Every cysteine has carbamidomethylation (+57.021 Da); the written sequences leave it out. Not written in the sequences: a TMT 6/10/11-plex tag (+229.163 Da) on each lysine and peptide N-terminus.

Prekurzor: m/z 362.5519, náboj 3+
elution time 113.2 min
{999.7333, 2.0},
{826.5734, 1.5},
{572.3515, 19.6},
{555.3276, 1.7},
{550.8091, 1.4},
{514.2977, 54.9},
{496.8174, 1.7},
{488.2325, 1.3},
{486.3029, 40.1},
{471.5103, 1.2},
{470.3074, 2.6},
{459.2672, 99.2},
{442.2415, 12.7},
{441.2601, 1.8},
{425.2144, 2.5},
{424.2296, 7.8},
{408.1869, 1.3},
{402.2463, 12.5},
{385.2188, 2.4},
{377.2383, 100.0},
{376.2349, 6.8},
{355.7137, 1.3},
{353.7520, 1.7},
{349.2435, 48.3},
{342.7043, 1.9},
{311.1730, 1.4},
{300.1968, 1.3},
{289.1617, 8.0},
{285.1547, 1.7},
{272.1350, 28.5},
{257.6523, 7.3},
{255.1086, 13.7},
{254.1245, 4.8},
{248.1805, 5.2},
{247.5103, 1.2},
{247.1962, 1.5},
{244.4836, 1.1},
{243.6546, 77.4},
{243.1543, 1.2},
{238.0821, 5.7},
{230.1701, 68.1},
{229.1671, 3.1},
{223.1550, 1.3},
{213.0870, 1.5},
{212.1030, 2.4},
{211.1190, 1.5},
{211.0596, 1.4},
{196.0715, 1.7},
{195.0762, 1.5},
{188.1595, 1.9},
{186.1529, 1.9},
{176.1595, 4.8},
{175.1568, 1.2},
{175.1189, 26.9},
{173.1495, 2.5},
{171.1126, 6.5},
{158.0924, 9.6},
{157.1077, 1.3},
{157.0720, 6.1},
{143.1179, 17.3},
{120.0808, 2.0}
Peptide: FHIGINR [0.50]; alternatively FHLGINR [0.50]
Peak identities under the best match: 120.08 Imm-F; 143.12 internal-IG-CO; 157.11 y(1)-H2O; 158.09 y(1)-NH3; 171.11 internal-IG; 175.12 y(1); 230.17 whole tag; 257.65 b(2)++; 272.14 y(2)-NH3; 285.15 internal-GIN; 289.16 y(2); 342.70 b(4)++; 349.24 a(1); 377.24 b(1); 385.22 y(3)-NH3; 402.25 y(3); 441.26 y(4)-H2O; 442.24 y(4)-NH3; 459.27 y(4); 486.30 a(2); 514.30 b(2); 555.33 y(5)-NH3; 572.35 y(5)

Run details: Organism(s): Homo sapiens. Sample conditions: material: lung tissue; clinical group: never-smoker lung adenocarcinoma without EGFR or ALK alteration; extract: tryptic peptides, high-pH reversed-phase fraction, global proteome; fraction: 19. Enzyme used for proteolysis: trypsin. The measurements used Q Exactive as the mass spectrometer and HCD for fragmentation.